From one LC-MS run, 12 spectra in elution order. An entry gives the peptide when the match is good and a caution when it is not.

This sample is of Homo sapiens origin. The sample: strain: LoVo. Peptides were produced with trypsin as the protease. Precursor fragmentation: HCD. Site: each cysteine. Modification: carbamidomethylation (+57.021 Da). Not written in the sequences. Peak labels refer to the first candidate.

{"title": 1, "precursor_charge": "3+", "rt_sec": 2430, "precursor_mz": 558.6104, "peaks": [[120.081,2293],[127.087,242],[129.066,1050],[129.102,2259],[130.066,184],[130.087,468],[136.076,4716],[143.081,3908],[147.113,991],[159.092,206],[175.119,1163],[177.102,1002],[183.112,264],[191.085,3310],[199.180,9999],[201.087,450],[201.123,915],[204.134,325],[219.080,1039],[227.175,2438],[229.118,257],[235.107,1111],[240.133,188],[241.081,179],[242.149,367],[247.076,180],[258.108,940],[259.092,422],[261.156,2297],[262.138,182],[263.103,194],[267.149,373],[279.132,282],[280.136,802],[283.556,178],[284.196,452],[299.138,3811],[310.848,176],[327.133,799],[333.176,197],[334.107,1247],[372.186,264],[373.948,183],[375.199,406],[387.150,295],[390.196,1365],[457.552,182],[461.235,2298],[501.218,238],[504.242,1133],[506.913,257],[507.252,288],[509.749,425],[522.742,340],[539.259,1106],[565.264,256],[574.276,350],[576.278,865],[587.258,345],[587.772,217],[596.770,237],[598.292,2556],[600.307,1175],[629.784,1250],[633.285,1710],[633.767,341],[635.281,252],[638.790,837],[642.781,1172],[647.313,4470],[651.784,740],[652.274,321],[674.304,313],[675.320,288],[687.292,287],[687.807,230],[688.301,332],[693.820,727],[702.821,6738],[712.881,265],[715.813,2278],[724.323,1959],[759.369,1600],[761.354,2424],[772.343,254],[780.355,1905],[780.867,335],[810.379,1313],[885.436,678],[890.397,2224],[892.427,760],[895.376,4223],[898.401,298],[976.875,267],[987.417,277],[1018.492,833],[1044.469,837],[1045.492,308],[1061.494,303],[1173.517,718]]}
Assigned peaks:
147.113: y1+
204.134: y2+
261.156: y3+
390.196: y4+
461.235: y5+
598.292: y6+
761.354: y7+
890.397: y8+
1018.492: y9+
509.749: y9++
574.276: y10++
638.790: y11++
674.304: y12++
702.821: y13++
759.369: y14++
130.087: y1-NH3+
372.186: y4-H2O+
565.264: y10-H2O++
629.784: y11-H2O++
693.820: y13-H2O++
129.102: a1+
242.149: internal-LGA
258.108: internal-GAE
387.150: internal-GAEE
136.076: imm Y
ID: [Carbamyl]-LLGAEEKEYHAEGGK
Estimated probability: 99%
Chemical formula: C72H112N20O26 | Theoretical neutral mass: 1672.8057 Da | Precursor mass error: +2.2 ppm

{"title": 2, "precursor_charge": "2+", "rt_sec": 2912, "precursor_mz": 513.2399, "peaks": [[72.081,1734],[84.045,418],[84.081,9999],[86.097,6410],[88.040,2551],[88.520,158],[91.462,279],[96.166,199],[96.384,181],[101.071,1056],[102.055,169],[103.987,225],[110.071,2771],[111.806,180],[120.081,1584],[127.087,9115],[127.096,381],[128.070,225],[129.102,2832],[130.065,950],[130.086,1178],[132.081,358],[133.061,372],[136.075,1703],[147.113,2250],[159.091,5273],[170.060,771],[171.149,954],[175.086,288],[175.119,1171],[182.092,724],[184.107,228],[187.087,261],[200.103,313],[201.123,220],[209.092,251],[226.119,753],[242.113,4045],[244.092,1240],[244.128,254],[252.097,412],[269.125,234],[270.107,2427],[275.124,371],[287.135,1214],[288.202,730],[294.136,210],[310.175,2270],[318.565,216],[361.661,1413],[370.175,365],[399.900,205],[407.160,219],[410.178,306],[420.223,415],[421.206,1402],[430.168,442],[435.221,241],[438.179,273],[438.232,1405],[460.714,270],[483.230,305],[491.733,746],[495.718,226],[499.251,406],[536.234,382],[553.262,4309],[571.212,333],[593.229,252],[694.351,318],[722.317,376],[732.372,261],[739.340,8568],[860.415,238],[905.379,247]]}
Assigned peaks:
147.113: y1+
310.175: y2+
438.232: y3+
553.262: y4+
739.340: y5+
370.175: y5++
287.135: b2+
129.102: y1-H2O+
130.086: y1-NH3+
420.223: y3-H2O+
421.206: y3-NH3+
536.234: y4-NH3+
722.317: y5-NH3+
361.661: y5-NH3++
269.125: b2-H2O+
270.107: b2-NH3+
571.212: b4-NH3+
84.045: imm Q-NH3
84.081: imm K-NH3
88.040: imm D
101.071: imm Q
136.075: imm Y
159.091: imm W
ID: [Carbamyl]-DKWDQYK
Estimated probability: 90%
Other candidates: DK[Carbamyl]WDQYK, 5%
The site of the modification is ambiguous.
Chemical formula: C46H64N12O15 | Theoretical neutral mass: 1024.4614 Da | Precursor mass error: +3.7 ppm

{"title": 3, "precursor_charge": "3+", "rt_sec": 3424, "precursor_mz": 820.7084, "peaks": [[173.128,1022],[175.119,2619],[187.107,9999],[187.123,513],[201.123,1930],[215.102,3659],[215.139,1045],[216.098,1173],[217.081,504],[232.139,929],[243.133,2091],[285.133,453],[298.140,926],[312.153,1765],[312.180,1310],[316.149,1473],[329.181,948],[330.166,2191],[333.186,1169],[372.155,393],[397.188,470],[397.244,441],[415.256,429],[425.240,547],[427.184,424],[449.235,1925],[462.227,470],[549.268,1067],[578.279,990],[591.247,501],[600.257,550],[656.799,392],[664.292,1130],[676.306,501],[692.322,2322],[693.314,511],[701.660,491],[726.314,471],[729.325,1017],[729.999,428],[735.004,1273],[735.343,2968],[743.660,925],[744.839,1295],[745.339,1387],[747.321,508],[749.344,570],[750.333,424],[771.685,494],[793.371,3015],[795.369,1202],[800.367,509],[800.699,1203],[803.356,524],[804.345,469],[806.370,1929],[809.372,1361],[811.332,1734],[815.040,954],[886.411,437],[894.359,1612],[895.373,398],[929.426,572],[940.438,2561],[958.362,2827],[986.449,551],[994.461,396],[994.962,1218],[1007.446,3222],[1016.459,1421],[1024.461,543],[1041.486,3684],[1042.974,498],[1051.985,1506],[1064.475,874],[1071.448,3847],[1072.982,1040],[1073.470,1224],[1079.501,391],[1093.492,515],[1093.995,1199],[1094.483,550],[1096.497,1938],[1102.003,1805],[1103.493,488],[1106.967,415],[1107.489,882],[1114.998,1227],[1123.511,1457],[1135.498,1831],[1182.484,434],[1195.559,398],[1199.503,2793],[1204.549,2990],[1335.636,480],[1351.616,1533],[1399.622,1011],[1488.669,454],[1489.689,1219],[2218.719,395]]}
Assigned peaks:
175.119: y1+
312.180: y2+
449.235: y3+
578.279: y4+
692.322: y5+
793.371: y6+
397.188: y6++
940.438: y7+
1041.486: y8+
1204.549: y9+
1351.616: y10+
676.306: y10++
1488.669: y11+
744.839: y11++
1072.982: y16++
1123.511: y17++
749.344: y17+++
215.102: b2+
316.149: b3+
1024.461: y8-NH3+
1007.446: y15-NH3++
1064.475: y16-NH3++
1114.998: y17-NH3++
298.140: b3-H2O+
187.107: a2+
815.040: precursor-NH3+++
173.128: internal-VT-CO
201.123: internal-VT
216.098: internal-TN
285.133: internal-HF
745.339: y11++ isotope
ID: DVTNNQEK[Carbamyl]HFYTFTNEHHR
Estimated probability: 85%
Other candidates: [Carbamyl]-DVTNNQEKHFYTFTNEHHR, 15%
The site of the modification is ambiguous.
Chemical formula: C106H150N34O35 | Theoretical neutral mass: 2459.1003 Da | Precursor mass error: +1.3 ppm

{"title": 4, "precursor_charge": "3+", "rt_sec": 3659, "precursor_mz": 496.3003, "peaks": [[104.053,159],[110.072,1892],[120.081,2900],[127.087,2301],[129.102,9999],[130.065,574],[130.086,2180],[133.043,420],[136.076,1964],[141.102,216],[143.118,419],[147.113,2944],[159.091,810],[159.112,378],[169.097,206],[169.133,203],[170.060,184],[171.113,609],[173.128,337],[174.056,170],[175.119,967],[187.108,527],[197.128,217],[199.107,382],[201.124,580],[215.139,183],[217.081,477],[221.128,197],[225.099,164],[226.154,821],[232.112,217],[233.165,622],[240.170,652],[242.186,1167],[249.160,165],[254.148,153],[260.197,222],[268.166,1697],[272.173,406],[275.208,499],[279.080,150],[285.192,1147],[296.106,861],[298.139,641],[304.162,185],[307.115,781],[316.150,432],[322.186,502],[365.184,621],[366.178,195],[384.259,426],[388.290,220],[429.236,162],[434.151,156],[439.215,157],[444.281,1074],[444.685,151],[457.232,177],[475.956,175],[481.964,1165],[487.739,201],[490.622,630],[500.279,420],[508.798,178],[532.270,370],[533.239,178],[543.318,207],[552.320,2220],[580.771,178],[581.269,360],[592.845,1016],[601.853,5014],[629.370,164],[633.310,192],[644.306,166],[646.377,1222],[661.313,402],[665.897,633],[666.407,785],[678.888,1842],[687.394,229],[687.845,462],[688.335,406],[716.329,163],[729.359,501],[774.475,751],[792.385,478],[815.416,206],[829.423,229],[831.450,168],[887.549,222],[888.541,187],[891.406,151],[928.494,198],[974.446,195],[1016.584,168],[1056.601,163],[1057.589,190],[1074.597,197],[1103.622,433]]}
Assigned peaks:
147.113: y1+
275.208: y2+
388.290: y3+
646.377: y5+
774.475: y6+
887.549: y7+
444.281: y7++
1016.584: y8+
508.798: y8++
1103.622: y9+
552.320: y9++
601.853: y10++
665.897: y11++
285.192: b2+
384.259: b3+
130.086: y1-NH3+
543.318: y9-H2O++
592.845: y10-H2O++
268.166: b2-NH3+
129.102: a1+
490.622: precursor-NH3+++
159.112: internal-VS-CO
169.097: internal-VS-H2O
187.108: internal-VS
217.081: internal-SE
242.186: internal-LK
298.139: internal-VSE-H2O
316.150: internal-VSE
429.236: internal-VSEL
ID: [Carbamyl]-LKVSELKEELKK
Estimated probability: 99%
Chemical formula: C66H119N17O21 | Theoretical neutral mass: 1485.8766 Da | Precursor mass error: +1.6 ppm

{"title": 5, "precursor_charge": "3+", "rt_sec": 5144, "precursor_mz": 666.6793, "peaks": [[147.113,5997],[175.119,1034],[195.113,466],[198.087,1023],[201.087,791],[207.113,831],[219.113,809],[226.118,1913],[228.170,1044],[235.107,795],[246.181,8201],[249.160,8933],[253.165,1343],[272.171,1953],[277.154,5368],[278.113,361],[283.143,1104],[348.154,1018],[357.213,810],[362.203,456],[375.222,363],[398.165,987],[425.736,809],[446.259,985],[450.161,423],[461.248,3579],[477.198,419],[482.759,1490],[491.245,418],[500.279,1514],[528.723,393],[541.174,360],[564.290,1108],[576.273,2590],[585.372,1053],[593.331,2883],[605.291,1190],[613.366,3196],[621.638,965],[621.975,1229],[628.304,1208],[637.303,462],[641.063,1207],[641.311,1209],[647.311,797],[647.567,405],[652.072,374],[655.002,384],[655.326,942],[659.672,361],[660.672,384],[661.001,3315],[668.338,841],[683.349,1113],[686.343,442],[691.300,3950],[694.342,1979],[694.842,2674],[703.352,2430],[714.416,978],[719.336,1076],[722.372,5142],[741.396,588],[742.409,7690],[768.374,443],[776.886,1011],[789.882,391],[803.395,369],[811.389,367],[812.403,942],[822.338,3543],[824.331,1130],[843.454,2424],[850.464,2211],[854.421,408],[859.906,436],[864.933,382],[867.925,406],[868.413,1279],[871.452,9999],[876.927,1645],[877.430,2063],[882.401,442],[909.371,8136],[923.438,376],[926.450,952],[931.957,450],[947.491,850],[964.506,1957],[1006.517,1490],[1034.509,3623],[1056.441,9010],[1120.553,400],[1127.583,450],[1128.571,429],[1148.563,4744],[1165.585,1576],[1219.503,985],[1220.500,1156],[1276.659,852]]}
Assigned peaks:
147.113: y1+
246.181: y2+
375.222: y3+
446.259: y4+
593.331: y5+
722.372: y6+
850.464: y7+
425.736: y7++
964.506: y8+
482.759: y8++
1127.583: y9+
564.290: y9++
500.279: b4+
613.366: b5+
742.409: b6+
871.452: b7+
1034.509: b8+
1148.563: b9+
1276.659: b10+
703.352: b11++
776.886: b12++
812.403: b13++
876.927: b14++
926.450: b15++
228.170: y2-H2O+
357.213: y3-H2O+
947.491: y8-NH3+
253.165: b2-NH3+
854.421: b7-NH3+
694.342: b11-H2O++
694.842: b11-NH3++
768.374: b12-NH3++
803.395: b13-H2O++
867.925: b14-H2O++
868.413: b14-NH3++
585.372: a5+
714.416: a6+
843.454: a7+
1006.517: a8+
660.672: precursor-H2O+++
661.001: precursor-NH3+++
201.087: internal-AE
219.113: internal-FA
278.113: internal-YN
348.154: internal-EFA
477.198: internal-EFAE
877.430: b14++ isotope
ID: LRETLEEYNKEFAEVK
Estimated probability: 99%
Chemical formula: C89H140N22O30 | Theoretical neutral mass: 1997.0106 Da | Precursor mass error: +2.7 ppm
Another precursor seems to contribute: LYFSMDDGQTR/2 at m/z 666.80, with y1+ 175.119, b2+ 277.154, y4+ 461.248, y5+ 576.273, y6+ 691.300, y7+ 822.338, y8+ 909.371, y9+ 1056.441, y10+ 1219.503

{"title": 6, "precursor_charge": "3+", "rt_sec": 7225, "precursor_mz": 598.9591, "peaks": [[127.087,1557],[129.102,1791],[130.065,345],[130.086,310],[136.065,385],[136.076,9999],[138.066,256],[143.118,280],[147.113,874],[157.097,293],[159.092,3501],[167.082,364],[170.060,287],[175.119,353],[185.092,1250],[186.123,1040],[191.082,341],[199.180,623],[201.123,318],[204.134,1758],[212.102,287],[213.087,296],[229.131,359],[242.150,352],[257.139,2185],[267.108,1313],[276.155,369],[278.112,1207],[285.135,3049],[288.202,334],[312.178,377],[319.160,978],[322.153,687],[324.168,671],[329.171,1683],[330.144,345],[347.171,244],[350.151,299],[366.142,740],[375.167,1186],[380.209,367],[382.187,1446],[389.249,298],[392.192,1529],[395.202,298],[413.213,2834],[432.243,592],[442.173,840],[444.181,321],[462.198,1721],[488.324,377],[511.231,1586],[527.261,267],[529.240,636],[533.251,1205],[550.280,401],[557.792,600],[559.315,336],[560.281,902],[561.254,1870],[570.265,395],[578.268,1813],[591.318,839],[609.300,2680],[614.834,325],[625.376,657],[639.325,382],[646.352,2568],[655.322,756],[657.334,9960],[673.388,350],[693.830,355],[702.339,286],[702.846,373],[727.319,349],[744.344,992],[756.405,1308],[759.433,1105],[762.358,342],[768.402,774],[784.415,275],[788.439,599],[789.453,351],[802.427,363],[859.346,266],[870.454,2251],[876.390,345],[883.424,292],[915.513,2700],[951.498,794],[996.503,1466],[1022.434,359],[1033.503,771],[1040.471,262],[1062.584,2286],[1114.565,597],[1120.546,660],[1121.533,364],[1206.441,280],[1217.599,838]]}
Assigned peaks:
147.113: y1+
276.155: y2+
413.213: y3+
560.281: y4+
657.334: y5+
329.171: y5++
756.405: y6+
870.454: y7+
1033.503: y8+
1120.546: y9+
1217.599: y10+
609.300: y10++
702.339: y11++
229.131: b2+
392.192: b3+
578.268: b4+
762.358: b6+
129.102: y1-H2O+
130.086: y1-NH3+
395.202: y3-H2O+
639.325: y5-H2O+
693.830: y11-NH3++
212.102: b2-NH3+
375.167: b3-NH3+
561.254: b4-NH3+
744.344: b6-H2O+
1022.434: b8-NH3+
511.231: b8-H2O++
550.280: a4+
157.097: internal-PS-CO
167.082: internal-PS-H2O
185.092: internal-PS
257.139: internal-FH-CO
267.108: internal-HE
278.112: internal-YN
285.135: internal-FH
322.153: internal-YW-CO
350.151: internal-YW
382.187: internal-PFH
462.198: internal-PSYN
136.076: imm Y
159.092: imm W
702.846: y11++ isotope
ID: [Carbamyl]-KGYWPSYNVPFHEK
Estimated probability: 99%
Chemical formula: C86H115N21O22 | Theoretical neutral mass: 1793.8526 Da | Precursor mass error: +1.6 ppm

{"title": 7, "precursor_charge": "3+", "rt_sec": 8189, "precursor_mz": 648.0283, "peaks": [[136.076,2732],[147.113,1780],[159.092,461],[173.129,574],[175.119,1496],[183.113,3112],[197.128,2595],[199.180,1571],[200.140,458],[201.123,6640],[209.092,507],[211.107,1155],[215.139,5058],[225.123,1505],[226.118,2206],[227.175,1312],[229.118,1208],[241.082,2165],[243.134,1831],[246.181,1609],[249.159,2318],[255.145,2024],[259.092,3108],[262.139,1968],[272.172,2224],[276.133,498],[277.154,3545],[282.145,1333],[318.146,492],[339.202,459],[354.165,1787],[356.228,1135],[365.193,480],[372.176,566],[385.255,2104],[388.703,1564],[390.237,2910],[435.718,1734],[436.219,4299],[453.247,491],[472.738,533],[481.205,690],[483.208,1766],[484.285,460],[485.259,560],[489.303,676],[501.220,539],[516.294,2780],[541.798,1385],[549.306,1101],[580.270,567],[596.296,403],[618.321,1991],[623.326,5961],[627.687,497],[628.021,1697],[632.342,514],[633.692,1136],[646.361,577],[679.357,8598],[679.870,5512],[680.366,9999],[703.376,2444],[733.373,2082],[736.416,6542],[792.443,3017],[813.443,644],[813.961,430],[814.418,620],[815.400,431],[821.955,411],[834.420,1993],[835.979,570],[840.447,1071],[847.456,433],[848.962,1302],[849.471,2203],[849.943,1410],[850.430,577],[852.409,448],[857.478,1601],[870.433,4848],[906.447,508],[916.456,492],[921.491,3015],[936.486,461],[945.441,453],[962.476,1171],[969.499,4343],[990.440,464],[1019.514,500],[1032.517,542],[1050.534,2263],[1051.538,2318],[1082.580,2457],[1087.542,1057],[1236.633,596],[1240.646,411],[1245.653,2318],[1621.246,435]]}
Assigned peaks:
147.113: y1+
262.139: y2+
390.237: y3+
489.303: y4+
733.373: y6+
870.433: y7+
435.718: y7++
969.499: y8+
485.259: y8++
1082.580: y9+
541.798: y9++
1245.653: y10+
623.326: y10++
679.870: y11++
736.416: y12++
821.955: y13++
857.478: y14++
229.118: b2+
852.409: y7-H2O+
813.443: y13-NH3++
848.962: y14-NH3++
211.107: b2-H2O+
282.145: b3-H2O+
453.247: b4-H2O+
201.123: a2+
356.228: internal-AK[Carbamyl]I
481.205: internal-VHDE
136.076: imm Y
849.471: y14-NH3++ isotope
ID: EVAK[Carbamyl]IIYIVHDEVKDK
Estimated probability: 98%
Chemical formula: C88H144N22O27 | Theoretical neutral mass: 1941.0571 Da | Precursor mass error: +3.1 ppm

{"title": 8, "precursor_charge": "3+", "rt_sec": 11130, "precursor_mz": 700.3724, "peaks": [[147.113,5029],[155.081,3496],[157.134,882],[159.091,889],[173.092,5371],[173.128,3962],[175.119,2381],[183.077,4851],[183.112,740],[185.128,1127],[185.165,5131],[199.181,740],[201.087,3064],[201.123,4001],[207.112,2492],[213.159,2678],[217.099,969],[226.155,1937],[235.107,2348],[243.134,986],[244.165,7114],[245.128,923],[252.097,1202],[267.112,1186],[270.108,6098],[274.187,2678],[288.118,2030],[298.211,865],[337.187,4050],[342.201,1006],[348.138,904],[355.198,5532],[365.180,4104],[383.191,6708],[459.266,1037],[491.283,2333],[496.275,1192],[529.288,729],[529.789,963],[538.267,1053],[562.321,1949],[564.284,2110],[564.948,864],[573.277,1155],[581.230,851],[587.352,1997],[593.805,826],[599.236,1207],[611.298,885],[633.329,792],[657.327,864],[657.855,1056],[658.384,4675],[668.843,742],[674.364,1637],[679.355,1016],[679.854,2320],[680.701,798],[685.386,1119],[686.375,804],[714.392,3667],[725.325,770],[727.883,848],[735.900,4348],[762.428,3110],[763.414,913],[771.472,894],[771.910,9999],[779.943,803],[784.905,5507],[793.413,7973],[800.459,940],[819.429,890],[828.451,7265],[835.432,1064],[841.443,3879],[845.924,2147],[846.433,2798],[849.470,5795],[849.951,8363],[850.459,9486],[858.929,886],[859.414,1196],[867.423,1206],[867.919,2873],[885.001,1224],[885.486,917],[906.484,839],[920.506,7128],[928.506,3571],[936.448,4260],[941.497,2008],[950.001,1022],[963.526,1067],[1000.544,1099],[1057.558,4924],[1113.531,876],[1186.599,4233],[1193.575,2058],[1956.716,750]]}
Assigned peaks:
147.113: y1+
491.283: y5+
562.321: y6+
762.428: y8+
849.470: y9+
920.506: y10+
1057.558: y11+
529.288: y11++
1186.599: y12+
593.805: y12++
679.355: y13++
735.900: y14++
793.413: y15++
849.951: y16++
906.484: y17++
950.001: y18++
201.087: b2+
288.118: b3+
658.384: y7-NH3+
784.905: y15-NH3++
841.443: y16-NH3++
941.497: y18-NH3++
183.077: b2-H2O+
270.108: b3-H2O+
383.191: b4-H2O+
496.275: b5-H2O+
611.298: b6-H2O+
173.092: a2+
157.134: internal-LA-CO
173.128: internal-SL-CO
183.112: internal-SL-H2O
185.128: internal-LA
201.123: internal-SL
342.201: internal-LLD
529.789: y11++ isotope
850.459: y16++ isotope
ID: EASLLDLK[Carbamyl]EHASSLASSGLK
Estimated probability: 99%
Chemical formula: C89H151N25O33 | Theoretical neutral mass: 2098.0906 Da | Precursor mass error: +2.3 ppm

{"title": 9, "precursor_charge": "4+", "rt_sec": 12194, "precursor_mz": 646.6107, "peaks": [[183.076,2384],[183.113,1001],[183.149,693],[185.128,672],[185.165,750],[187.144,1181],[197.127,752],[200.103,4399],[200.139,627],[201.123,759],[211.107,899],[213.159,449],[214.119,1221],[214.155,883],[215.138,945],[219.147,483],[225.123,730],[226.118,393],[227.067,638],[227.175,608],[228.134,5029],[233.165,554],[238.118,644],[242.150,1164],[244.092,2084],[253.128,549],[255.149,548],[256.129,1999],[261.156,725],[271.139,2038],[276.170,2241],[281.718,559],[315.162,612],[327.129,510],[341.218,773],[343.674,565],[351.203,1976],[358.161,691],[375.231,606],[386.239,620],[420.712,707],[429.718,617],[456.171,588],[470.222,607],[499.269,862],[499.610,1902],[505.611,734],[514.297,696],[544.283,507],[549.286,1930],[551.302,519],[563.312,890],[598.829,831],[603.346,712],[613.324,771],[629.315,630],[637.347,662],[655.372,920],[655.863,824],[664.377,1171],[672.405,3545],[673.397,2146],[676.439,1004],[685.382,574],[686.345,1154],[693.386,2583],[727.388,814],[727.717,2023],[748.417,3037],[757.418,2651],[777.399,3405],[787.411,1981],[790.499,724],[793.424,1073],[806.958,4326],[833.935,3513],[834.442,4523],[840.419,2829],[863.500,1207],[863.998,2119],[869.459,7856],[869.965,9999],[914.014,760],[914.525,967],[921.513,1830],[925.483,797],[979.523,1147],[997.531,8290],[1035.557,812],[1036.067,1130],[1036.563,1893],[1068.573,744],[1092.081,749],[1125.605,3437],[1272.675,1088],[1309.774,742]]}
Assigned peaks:
549.286: y5+
686.345: y6+
343.674: y6++
997.531: y9+
499.269: y9++
1125.605: y10+
563.312: y10++
1272.675: y11+
693.386: y12++
757.418: y13++
806.958: y14++
863.500: y15++
914.014: y16++
1035.557: y18++
386.239: b3+
514.297: b4+
629.315: b5+
315.162: b5++
429.718: b7++
979.523: y9-H2O+
748.417: y13-H2O++
255.149: b2-H2O+
256.129: b2-NH3+
840.419: b7-H2O+
420.712: b7-H2O++
341.218: internal-LVQ
863.998: y15++ isotope
1036.067: y18++ isotope
1036.563: y18++ 2nd isotope
ID: [Carbamyl]-KTLQDQTLVQIFKPLTHSLSDK
Estimated probability: 99%
Chemical formula: C115H191N31O36 | Theoretical neutral mass: 2582.4068 Da | Precursor mass error: +2.7 ppm
Another precursor seems to contribute: AQALEDLAGFKELFQTR/3 at m/z 646.34, with b2+ 200.103, b3+ 271.139, y5+ 664.377, y7+ 921.513, y8+ 1068.573

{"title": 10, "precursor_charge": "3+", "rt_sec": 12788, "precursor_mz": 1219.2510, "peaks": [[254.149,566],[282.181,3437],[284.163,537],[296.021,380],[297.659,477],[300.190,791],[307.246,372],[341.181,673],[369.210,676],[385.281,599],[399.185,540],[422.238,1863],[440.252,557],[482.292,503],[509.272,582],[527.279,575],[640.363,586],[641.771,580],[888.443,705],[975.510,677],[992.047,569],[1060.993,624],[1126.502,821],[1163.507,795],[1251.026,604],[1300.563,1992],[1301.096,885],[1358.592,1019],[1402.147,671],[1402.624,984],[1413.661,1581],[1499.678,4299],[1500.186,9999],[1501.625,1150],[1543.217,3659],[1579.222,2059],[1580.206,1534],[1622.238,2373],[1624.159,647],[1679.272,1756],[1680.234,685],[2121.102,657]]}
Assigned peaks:
1163.507: y11+
1300.563: y12+
1413.661: y13+
1499.678: y28++
1543.217: y29++
1622.238: y31++
300.190: b3+
641.771: y12-H2O++
282.181: b3-H2O+
482.292: b5-H2O+
640.363: b7-H2O+
284.163: internal-SPV
1500.186: y28++ isotope
ID: ISVLSASPVSDVSYMFGSSQSLLHSSNSSHQSSSR
Estimated probability: 60%
Other candidates: other, 40%

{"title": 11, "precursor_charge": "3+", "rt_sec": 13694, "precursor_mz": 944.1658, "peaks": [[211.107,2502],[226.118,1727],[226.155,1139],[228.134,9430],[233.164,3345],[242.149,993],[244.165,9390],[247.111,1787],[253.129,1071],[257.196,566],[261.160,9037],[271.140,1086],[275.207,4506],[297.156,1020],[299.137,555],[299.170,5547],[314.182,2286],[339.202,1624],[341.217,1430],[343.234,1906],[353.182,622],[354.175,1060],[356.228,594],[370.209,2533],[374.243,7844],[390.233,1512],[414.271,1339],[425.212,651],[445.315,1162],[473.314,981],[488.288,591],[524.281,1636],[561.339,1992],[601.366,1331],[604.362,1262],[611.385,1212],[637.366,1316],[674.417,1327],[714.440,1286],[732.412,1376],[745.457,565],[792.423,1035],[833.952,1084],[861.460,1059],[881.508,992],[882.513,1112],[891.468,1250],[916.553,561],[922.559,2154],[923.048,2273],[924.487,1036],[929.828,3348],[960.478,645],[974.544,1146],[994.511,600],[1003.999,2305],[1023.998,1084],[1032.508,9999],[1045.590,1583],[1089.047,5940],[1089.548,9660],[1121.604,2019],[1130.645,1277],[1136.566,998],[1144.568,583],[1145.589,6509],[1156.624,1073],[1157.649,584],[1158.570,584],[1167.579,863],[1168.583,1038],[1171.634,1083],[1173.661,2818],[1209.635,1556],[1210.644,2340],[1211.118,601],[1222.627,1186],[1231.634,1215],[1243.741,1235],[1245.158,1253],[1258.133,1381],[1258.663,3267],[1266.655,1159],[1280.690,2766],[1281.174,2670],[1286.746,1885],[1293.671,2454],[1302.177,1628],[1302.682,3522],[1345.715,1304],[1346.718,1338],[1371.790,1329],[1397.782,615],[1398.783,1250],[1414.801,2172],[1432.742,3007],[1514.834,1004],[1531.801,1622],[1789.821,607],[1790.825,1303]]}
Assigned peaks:
275.207: y2+
390.233: y3+
604.362: y5+
732.412: y6+
861.460: y7+
974.544: y8+
1121.604: y9+
1258.663: y10+
1345.715: y11+
1432.742: y12+
1531.801: y13+
960.478: y16++
1003.999: y17++
1032.508: y18++
1089.047: y19++
1145.589: y20++
1266.655: y22++
1302.177: y23++
228.134: b2+
299.170: b3+
370.209: b4+
1171.634: b11+
257.196: y2-H2O+
1023.998: y18-NH3++
1136.566: y20-H2O++
1222.627: y21-NH3++
1258.133: y22-NH3++
1293.671: y23-NH3++
211.107: b2-NH3+
353.182: b4-NH3+
524.281: b5-NH3+
637.366: b6-NH3+
271.140: internal-QAA
314.182: internal-AAK[Carbamyl]
356.228: internal-AK[Carbamyl]L
1089.548: y19++ isotope
1302.682: y23++ isotope
1346.718: y11+ isotope
ID: VQAAK[Carbamyl]LLGSMEQVSSHFLEQTLDKK
Estimated probability: 99%
Chemical formula: C123H204N34O40S | Theoretical neutral mass: 2829.4695 Da | Precursor mass error: +2.2 ppm

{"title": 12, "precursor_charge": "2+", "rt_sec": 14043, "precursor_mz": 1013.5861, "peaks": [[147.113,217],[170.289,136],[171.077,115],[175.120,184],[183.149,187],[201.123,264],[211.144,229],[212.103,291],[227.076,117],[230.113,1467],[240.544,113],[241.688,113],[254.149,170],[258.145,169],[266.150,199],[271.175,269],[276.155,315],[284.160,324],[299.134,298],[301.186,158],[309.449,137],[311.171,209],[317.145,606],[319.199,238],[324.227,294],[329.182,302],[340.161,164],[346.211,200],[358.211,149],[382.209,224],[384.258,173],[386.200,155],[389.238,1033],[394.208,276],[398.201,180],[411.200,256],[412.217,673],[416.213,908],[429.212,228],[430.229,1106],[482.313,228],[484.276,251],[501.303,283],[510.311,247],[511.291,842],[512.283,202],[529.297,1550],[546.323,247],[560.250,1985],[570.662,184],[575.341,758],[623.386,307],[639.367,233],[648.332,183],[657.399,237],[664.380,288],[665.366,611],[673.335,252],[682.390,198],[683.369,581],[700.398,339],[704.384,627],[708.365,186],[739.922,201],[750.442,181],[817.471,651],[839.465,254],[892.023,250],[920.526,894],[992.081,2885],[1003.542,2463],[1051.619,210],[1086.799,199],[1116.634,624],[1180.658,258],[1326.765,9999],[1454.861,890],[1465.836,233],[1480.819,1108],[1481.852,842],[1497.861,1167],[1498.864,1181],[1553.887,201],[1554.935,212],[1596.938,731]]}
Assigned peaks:
147.113: y1+
276.155: y2+
389.238: y3+
575.341: y5+
704.384: y6+
817.471: y7+
1003.542: y8+
1116.634: y9+
1326.765: y11+
1497.861: y12+
1596.938: y13+
201.123: b2+
430.229: b4+
529.297: b5+
700.398: b6+
258.145: y2-H2O+
284.160: b3-H2O+
412.217: b4-H2O+
511.291: b5-H2O+
682.390: b6-H2O+
683.369: b6-NH3+
501.303: a5+
183.149: internal-PL-CO
211.144: internal-PL
212.103: internal-TQ-H2O
230.113: internal-TQ
271.175: internal-VK[Carbamyl]
299.134: internal-STQ-H2O
311.171: internal-TQV-H2O
317.145: internal-STQ
324.227: internal-PLI
329.182: internal-TQV
411.200: internal-WIE-H2O
416.213: internal-STQV
429.212: internal-WIE
1498.864: y12+ isotope
ID: LSTQVK[Carbamyl]PLIWIESVIEK
Estimated probability: 99%
Chemical formula: C94H156N22O27 | Theoretical neutral mass: 2025.1510 Da | Precursor mass error: +3.3 ppm